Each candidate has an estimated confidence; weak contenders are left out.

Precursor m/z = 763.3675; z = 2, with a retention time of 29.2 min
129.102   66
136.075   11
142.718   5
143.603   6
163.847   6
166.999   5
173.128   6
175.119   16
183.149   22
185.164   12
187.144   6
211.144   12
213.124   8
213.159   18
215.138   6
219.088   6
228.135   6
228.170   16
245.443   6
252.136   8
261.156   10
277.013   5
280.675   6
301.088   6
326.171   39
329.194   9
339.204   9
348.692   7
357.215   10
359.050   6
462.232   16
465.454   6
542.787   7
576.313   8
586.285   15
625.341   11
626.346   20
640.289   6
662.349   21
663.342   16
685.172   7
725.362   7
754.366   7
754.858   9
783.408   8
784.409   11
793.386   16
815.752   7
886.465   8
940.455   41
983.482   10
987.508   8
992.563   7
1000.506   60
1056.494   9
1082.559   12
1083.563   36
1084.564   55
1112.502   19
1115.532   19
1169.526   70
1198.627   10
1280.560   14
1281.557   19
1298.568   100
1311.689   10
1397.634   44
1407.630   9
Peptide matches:
- KVEGGDFMSITGER | very strong, 99%
Modified residues: none | Molecular formula: C64H104N18O23S | Mass error: -2.5 ppm | Intensity explained: 42% | Backbone bonds with an ion: 9 of 13 | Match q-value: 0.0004 | Precursor neutral mass: 1524.720 Da
Fragment assignments:
y1	175.119
IT-CO internal	187.144
b2-NH3	211.144
IT internal	215.138
b2	228.170
b3-H2O	339.204
b3	357.215
y4	462.232
b6	586.285
y6	662.349
p-H2O++	754.366
p-NH3++	754.858
y7	793.386
y8	940.455
y10	1112.502
y11	1169.526
y12-H2O	1280.560
y12-H2O isotope	1281.557
y12	1298.568
y13	1397.634

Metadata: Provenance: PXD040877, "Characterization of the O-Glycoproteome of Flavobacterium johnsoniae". The sample was sourced from Flavobacterium johnsoniae UW101. Recorded for this sample: strain: UW101; extract: SDS-PAGE gel bands, trypsin digest. Protease used: trypsin. Instrument | Orbitrap Fusion Lumos.